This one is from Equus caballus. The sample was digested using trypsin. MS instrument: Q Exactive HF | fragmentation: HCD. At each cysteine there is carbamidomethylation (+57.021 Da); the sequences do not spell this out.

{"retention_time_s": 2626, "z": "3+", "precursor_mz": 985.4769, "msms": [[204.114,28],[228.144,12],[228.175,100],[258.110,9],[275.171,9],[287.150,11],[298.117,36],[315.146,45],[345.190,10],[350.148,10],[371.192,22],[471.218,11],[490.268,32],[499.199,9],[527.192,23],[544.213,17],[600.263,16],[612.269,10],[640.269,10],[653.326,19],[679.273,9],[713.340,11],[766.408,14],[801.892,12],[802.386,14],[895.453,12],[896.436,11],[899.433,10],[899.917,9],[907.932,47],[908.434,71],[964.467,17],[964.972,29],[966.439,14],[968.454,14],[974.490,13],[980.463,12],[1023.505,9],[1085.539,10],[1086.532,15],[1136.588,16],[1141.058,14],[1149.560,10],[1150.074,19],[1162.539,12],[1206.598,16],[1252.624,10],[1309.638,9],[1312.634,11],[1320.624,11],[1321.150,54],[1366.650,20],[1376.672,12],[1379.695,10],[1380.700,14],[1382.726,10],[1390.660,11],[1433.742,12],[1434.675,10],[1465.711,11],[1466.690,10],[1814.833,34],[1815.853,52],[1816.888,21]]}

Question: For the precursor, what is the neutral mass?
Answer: 2953.409 Da, obtained as 3 × (m/z − 1.00728).

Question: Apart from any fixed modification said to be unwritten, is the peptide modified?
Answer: No modifications to list.

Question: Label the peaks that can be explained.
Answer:
  275.171 y2 +QK
  490.268 y4 +SQ
  653.326 y5 +Y
  766.408 y6 +L
  895.453 y7 +E
  1023.505 y8 +Q
  1136.588 y9 +L
  1366.650 y11 +DD
  1465.711 y12 +V
  801.892 y13++ +H
  1814.833 y15 +PD
  907.932 y15++
  964.467 y16++ +I
  1085.539 y18++ +EI
  1149.560 y19++ +Q
  1320.624 y22++ +NDI
  315.146 b2 +WQ
  544.213 b4 +ND
  899.433 y15-NH3++
  1141.058 y19-NH3++
  298.117 b2-NH3
  527.192 b4-NH3
  640.269 b5-NH3
  287.150 a2
  350.148 PDH internal
  371.192 IQE internal
  471.218 QNDI internal
  802.386 y13++ M+1
  908.434 y15++ M+1
  964.972 y16++ M+1

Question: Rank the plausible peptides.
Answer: WQNDIQEIIPDHVDDLQELYSQQK (prob. 0.99)

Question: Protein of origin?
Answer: Inactive ribonuclease-like protein 9 (RNASE9, A0A9L0S817), residues 165 to 188.

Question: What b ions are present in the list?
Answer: b2 and b4.

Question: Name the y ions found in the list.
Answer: y2, y4, y5, y6, y7, y8, y9, y11, y12, y13, y15, y16, y18, y19 and y22.